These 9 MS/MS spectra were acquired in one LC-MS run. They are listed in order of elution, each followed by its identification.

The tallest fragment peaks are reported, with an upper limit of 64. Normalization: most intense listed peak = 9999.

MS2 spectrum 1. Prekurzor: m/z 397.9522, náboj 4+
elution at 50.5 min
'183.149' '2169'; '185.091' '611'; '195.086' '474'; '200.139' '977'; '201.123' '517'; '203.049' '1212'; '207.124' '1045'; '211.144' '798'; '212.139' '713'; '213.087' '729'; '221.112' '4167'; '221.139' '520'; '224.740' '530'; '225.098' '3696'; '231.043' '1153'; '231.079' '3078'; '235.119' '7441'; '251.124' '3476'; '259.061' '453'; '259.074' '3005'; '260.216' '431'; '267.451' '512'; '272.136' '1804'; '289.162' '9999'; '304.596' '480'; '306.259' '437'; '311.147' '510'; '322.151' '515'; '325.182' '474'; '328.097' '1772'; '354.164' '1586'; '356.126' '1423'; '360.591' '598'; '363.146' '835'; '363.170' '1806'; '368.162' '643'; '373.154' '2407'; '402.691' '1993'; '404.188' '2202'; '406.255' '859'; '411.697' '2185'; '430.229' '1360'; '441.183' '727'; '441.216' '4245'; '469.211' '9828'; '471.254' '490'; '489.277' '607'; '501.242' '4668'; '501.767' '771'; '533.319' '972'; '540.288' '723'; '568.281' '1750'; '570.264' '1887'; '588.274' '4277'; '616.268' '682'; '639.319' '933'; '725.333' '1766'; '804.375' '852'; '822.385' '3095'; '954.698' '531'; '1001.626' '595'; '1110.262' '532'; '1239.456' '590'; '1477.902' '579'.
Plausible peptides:
#1 M[+15.9949]E[-18.0106]PIVAKPHSPDNR 90%
Fragment assignments: 289.162 [y2], 404.188 [y3], 501.242 [y4], 251.124 [y4++], 588.274 [y5], 725.333 [y6], 363.170 [y6++], 822.385 [y7], 411.697 [y7++], 259.074 [b2], 356.126 [b3], 469.211 [b4], 568.281 [b5], 639.319 [b6], 272.136 [y2-NH3], 570.264 [y5-H2O], 354.164 [y6-H2O++], 804.375 [y7-H2O], 402.691 [y7-H2O++], 231.079 [a2], 441.216 [a4], 540.288 [a5], 183.149 [internal PI-CO], 185.091 [internal SP], 200.139 [internal AK], 207.124 [internal PH-CO], 211.144 [internal PI], 213.087 [internal PD], 225.098 [internal HS], 235.119 [internal PH], 322.151 [internal PHS]

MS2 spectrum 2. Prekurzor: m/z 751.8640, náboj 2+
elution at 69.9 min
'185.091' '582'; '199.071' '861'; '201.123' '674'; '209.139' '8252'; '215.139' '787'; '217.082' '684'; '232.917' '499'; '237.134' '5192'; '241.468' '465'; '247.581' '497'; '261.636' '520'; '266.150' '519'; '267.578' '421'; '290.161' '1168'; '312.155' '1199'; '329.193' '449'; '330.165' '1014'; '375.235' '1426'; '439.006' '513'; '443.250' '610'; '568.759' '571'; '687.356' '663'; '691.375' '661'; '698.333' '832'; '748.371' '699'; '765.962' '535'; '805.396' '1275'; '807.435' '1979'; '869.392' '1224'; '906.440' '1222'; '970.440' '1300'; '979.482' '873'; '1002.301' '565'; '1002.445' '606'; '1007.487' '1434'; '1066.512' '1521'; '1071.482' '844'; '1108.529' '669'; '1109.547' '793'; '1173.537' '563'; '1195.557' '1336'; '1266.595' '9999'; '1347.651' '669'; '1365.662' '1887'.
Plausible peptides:
#1 HVAESGDTIW[+31.9898]TVR 85%
Fragment assignments: 375.235 [y3], 807.435 [y6], 979.482 [y8], 1066.512 [y9], 1195.557 [y10], 1266.595 [y11], 1365.662 [y12], 237.134 [b2], 1347.651 [y12-H2O], 290.161 [b3-H2O], 209.139 [a2], 199.071 [internal ES-H2O], 201.123 [internal TV], 215.139 [internal TI], 217.082 [internal ES], 312.155 [internal DTI-H2O], 330.165 [internal DTI]

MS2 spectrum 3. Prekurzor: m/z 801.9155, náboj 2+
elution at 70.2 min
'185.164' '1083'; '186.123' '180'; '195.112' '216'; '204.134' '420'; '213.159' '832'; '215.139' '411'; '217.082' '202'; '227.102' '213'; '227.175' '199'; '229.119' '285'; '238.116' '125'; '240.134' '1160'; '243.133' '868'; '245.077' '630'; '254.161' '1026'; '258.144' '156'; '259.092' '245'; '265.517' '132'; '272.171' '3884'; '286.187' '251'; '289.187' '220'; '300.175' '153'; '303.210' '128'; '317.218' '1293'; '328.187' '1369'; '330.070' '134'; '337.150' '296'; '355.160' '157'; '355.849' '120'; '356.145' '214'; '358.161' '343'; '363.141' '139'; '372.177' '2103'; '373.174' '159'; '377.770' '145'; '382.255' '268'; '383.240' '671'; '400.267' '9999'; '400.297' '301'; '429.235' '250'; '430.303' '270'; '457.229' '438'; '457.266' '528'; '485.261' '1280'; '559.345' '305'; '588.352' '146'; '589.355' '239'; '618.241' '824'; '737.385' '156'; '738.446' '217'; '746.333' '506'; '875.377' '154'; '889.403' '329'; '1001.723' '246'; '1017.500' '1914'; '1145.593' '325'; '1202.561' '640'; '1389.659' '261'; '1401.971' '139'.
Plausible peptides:
#1 VLDEKPEEFDPRK via the M+1 peak 99%
Fragment assignments: 303.210 [y2], 400.267 [y3], 1017.500 [y8], 1145.593 [y9], 1389.659 [y11], 213.159 [b2], 328.187 [b3], 457.229 [b4], 1202.561 [b10], 286.187 [y2-NH3], 382.255 [y3-H2O], 383.240 [y3-NH3], 185.164 [a2], 429.235 [a4], 217.082 [internal DE-CO], 227.102 [internal PE], 229.119 [internal LD], 240.134 [internal EK-H2O], 245.077 [internal DE], 254.161 [internal PR], 258.144 [internal EK], 259.092 [internal EE], 355.160 [internal DEK-H2O], 356.145 [internal PEE], 358.161 [internal LDE], 373.174 [internal DEK], 618.241 [internal PEEFD]

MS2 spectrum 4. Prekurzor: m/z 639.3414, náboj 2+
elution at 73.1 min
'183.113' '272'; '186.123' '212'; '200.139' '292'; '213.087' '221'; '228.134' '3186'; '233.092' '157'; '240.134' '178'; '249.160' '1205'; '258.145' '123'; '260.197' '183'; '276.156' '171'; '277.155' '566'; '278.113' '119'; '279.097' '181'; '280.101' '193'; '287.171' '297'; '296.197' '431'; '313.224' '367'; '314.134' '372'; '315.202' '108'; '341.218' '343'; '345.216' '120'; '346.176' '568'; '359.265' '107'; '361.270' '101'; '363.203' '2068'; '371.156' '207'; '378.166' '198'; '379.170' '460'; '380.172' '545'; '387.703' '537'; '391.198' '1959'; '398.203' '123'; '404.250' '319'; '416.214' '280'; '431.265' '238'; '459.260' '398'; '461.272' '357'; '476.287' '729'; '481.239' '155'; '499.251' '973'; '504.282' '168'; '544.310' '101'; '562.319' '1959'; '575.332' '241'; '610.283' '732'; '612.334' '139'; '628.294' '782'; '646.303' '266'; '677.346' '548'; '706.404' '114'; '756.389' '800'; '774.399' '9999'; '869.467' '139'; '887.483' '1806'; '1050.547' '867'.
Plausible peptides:
#1 GGLYIPDTGKEK 99%
Fragment assignments: 276.156 [y2], 404.250 [y3], 461.272 [y4], 562.319 [y5], 677.346 [y6], 774.399 [y7], 387.703 [y7++], 887.483 [y8], 1050.547 [y9], 228.134 [b3], 391.198 [b4], 504.282 [b5], 258.145 [y2-H2O], 544.310 [y5-H2O], 756.389 [y7-H2O], 869.467 [y8-H2O], 200.139 [a3], 363.203 [a4], 476.287 [a5], 186.123 [internal GK], 213.087 [internal PD], 249.160 [internal LY-CO], 277.155 [internal LY], 287.171 [internal TGK], 314.134 [internal PDT], 371.156 [internal PDTG], 416.214 [internal TGKE], 499.251 [internal PDTGK], 628.294 [internal PDTGKE]

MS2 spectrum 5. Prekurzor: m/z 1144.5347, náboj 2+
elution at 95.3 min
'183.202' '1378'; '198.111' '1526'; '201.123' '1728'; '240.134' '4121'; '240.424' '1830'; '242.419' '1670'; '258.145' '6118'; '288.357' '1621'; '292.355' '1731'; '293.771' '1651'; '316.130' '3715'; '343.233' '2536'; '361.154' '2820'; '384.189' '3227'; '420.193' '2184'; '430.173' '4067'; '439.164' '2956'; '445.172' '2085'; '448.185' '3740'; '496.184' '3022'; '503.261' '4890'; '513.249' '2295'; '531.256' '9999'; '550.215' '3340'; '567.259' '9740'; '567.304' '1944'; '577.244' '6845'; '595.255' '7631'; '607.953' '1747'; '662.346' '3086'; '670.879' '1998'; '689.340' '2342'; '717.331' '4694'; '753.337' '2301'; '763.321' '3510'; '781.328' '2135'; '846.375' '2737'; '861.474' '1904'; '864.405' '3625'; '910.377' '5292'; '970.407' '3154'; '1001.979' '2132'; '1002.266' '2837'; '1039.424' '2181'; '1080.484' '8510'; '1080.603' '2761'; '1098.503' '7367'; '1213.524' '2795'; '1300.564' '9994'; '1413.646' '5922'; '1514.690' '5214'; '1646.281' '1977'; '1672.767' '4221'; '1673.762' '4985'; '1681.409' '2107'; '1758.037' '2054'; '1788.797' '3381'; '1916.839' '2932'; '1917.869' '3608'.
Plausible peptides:
#1 LGSIEDGTTLSDYASDETERK via the M+1 peak 99%
Fragment assignments: 662.346 [y5], 864.405 [y7], 1098.503 [y9], 1213.524 [y10], 1300.564 [y11], 1413.646 [y12], 1514.690 [y13], 1672.767 [y15], 1916.839 [y17], 258.145 [b3], 1080.484 [y9-H2O], 240.134 [b3-H2O], 1673.762 [y15 iso1]

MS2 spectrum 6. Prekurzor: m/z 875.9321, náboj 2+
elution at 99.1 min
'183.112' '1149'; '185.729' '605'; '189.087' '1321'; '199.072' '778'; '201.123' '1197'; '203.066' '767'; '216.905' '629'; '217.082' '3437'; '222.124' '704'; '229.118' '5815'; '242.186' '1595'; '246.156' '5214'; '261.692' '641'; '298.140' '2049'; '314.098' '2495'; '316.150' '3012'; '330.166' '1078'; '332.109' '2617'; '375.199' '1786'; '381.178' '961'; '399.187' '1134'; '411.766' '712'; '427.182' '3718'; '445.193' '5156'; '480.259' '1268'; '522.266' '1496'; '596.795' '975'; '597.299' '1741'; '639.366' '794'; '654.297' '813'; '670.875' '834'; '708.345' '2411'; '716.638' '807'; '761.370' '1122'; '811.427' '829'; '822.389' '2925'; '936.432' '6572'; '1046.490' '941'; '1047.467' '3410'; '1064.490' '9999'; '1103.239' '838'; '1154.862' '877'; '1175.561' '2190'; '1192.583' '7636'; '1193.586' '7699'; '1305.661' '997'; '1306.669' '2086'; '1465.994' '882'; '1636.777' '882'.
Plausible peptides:
#1 IDSEIKQNNWFEAR via the M+1 peak 99%
Fragment assignments: 246.156 [y2], 375.199 [y3], 522.266 [y4], 708.345 [y5], 822.389 [y6], 936.432 [y7], 1064.490 [y8], 1192.583 [y9], 596.795 [y9++], 1305.661 [y10], 761.370 [y12++], 1636.777 [y13], 229.118 [b2], 316.150 [b3], 445.193 [b4], 1047.467 [y8-NH3], 1175.561 [y9-NH3], 298.140 [b3-H2O], 427.182 [b4-H2O], 201.123 [a2], 189.087 [internal SE-CO], 199.072 [internal SE-H2O], 203.066 [internal DS], 217.082 [internal SE], 242.186 [internal IK], 314.098 [internal DSE-H2O], 330.166 [internal SEI], 332.109 [internal DSE], 597.299 [y9++ iso1], 1193.586 [y9 iso1], 1306.669 [y10 iso1]

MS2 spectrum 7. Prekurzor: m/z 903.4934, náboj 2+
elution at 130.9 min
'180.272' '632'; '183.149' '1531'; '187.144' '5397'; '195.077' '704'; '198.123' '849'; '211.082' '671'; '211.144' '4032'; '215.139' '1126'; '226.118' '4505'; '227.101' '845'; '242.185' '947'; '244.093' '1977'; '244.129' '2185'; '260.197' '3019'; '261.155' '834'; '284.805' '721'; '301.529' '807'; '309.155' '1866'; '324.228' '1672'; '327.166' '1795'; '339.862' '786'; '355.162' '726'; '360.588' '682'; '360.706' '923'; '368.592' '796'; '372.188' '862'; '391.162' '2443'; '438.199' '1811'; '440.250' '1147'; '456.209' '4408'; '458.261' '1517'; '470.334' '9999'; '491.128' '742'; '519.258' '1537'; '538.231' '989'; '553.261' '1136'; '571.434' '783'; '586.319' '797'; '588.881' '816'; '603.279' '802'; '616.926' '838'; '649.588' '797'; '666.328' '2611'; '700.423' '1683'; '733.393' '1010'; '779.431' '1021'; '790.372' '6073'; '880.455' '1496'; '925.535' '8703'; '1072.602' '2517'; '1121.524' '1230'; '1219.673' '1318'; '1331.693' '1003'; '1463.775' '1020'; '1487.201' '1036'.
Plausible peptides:
#1 TIKDQFFPQTEPLIK via the M+1 peak 99%
Fragment assignments: 260.197 [y2], 470.334 [y4], 700.423 [y6], 925.535 [y8], 1072.602 [y9], 1219.673 [y10], 215.139 [b2], 458.261 [b4], 586.319 [b5], 733.393 [b6], 880.455 [b7], 242.185 [y2-H2O], 440.250 [b4-H2O], 187.144 [a2], 309.155 [internal PQT-H2O], 324.228 [internal PLI], 327.166 [internal PQT], 372.188 [internal KDQ], 391.162 [internal DQF], 456.209 [internal PQTE], 519.258 [internal KDQF], 538.231 [internal DQFF], 553.261 [internal PQTEP]

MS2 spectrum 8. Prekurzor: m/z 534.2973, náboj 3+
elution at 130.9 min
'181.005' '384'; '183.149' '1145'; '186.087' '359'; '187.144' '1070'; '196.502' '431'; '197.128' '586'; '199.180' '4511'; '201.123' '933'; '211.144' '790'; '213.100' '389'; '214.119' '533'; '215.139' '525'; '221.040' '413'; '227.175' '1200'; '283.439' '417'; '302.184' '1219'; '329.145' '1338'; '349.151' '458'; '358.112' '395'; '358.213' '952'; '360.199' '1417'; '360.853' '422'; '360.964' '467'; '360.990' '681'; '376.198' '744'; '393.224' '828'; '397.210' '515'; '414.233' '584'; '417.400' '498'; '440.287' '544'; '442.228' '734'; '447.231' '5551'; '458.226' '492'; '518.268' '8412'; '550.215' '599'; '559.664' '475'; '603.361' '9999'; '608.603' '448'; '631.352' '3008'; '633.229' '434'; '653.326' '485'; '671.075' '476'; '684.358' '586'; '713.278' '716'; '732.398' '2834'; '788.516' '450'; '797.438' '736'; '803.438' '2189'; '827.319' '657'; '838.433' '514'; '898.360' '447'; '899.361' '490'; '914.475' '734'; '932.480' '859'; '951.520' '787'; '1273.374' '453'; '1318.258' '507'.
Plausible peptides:
#1 LIGGVDLEATLASGQR via the M+1 peak 99%
Fragment assignments: 360.199 [y3], 447.231 [y4], 518.268 [y5], 631.352 [y6], 732.398 [y7], 803.438 [y8], 932.480 [y9], 227.175 [b2], 440.287 [b5], 797.438 [b8], 914.475 [y9-H2O], 458.226 [y9-NH3++], 951.520 [b10-H2O], 199.180 [a2], 186.087 [internal GQ], 187.144 [internal TL-CO], 197.128 [internal TL-H2O], 214.119 [internal GGV], 215.139 [internal TL], 329.145 [internal GGVD]

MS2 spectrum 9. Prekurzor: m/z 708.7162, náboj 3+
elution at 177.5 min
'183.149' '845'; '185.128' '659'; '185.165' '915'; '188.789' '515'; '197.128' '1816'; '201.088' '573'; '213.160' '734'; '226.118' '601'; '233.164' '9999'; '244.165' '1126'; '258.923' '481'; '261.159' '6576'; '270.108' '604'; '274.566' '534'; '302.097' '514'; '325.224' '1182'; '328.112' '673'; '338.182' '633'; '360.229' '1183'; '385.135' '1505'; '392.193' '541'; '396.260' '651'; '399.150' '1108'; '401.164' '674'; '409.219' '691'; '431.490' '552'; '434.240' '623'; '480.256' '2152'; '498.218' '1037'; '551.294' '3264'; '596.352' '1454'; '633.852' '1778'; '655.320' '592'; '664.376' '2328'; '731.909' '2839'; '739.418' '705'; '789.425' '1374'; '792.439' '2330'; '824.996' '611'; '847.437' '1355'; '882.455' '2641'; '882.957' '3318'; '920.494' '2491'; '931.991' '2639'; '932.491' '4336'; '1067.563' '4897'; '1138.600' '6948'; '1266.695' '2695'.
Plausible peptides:
#1 FLVADDPVKAFQQLAAAYR via the M+1 peak 99%
Fragment assignments: 338.182 [y2], 409.219 [y3], 480.256 [y4], 551.294 [y5], 664.376 [y6], 792.439 [y7], 920.494 [y8], 1067.563 [y9], 1138.600 [y10], 1266.695 [y11], 633.852 [y11++], 731.909 [y13++], 789.425 [y14++], 882.455 [y16++], 931.991 [y17++], 261.159 [b2], 360.229 [b3], 392.193 [y3-NH3], 233.164 [a2], 185.128 [internal LA], 185.165 [internal LV-CO], 197.128 [internal PV], 213.160 [internal LV], 302.097 [internal ADD], 325.224 [internal PVK], 328.112 [internal DDP], 396.260 [internal PVKA], 399.150 [internal ADDP], 401.164 [internal VADD], 882.957 [y16++ iso1], 932.491 [y17++ iso1]

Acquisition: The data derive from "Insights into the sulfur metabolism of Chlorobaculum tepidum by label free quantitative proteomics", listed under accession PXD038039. Sample organism: Chlorobaculum tepidum TLS. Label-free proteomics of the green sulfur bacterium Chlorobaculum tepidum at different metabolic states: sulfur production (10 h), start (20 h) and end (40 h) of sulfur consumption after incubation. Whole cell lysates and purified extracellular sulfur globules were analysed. Recorded for this sample: material: whole cell lysate; time: 40 hours post incubation. Protein cleavage by trypsin. The fragments were produced by HCD.